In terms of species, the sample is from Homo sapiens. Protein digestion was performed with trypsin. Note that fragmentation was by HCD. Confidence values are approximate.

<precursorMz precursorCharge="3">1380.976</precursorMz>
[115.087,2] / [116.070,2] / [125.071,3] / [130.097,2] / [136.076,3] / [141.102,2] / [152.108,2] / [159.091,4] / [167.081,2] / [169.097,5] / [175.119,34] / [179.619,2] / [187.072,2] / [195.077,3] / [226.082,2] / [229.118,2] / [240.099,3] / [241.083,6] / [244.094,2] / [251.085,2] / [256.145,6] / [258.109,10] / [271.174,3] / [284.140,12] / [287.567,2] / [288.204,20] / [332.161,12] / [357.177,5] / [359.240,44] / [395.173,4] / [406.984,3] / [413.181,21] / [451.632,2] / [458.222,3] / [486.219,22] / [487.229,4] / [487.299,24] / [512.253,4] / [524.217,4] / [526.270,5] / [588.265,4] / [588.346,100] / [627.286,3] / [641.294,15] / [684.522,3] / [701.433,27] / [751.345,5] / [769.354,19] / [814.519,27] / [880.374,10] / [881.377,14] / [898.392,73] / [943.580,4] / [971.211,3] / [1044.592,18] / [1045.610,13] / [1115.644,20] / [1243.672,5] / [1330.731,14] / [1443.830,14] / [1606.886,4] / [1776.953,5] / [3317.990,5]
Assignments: 175.119 = y1+; 288.204 = y2+; 359.240 = y3+; 487.299 = y4+; 588.346 = y5+; 701.433 = y6+; 814.519 = y7+; 1115.644 = y10+; 1330.731 = y12+; 1443.830 = y13+; 1606.886 = y14+; 229.118 = b2+; 357.177 = b3+; 486.219 = b4+; 769.354 = b6+; 898.392 = b7+; 271.174 = y2-NH3+; 751.345 = b6-H2O+; 880.374 = b7-H2O+; 881.377 = b7-NH3+; 458.222 = a4+; 141.102 = internal-PA-CO; 169.097 = internal-PA; 187.072 = internal-GE; 240.099 = internal-QE-H2O; 244.094 = internal-DQ; 256.145 = internal-PW-CO; 258.109 = internal-QE; 284.140 = internal-PW; 332.161 = internal-PAY; 395.173 = internal-EPW-H2O; 413.181 = internal-EPW; 136.076 = immonium Y; 159.091 = immonium W
Call: LDQEPWEPGGQEEEEDGEGGPTPAYLSQATELITQALR
Conf.: 0.90
Calculated mass: 4139.9084 Da
Bond coverage: 16 of 37
Taxon: Homo sapiens
Observed mass: 4139.906 Da